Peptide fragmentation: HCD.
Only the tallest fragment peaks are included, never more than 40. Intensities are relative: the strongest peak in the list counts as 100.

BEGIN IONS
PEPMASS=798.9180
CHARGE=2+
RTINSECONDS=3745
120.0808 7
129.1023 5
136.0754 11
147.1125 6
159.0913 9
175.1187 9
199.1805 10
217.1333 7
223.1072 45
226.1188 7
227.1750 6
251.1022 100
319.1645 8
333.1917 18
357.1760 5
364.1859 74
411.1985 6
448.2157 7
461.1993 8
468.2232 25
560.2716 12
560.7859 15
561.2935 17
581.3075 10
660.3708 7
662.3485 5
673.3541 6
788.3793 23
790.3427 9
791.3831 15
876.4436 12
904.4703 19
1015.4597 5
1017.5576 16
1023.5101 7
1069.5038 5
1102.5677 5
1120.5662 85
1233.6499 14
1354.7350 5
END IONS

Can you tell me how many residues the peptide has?
Its length is 13 residues.

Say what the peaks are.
{"y1": 147.1125, "y2": 333.1917, "y3": 448.2157, "y5": 660.3708, "y7": 876.4436, "y8": 1023.5101, "y9": 1120.5662, "y9^2": 560.7859, "y10": 1233.6499, "b2": 251.1022, "b3": 364.1859, "y1-H2O": 129.1023, "a2": 223.1072, "internal IL-CO": 199.1805, "internal IL": 227.1750, "internal PFSE": 461.1993, "internal PFSEV": 560.2716, "internal PFSEVL": 673.3541, "imm. F": 120.0808, "imm. Y": 136.0754, "imm. W": 159.0913}

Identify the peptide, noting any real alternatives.
SYILPFSEVLDWK - 99%

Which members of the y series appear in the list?
y1, y2, y3, y5, y7, y8, y9 and y10.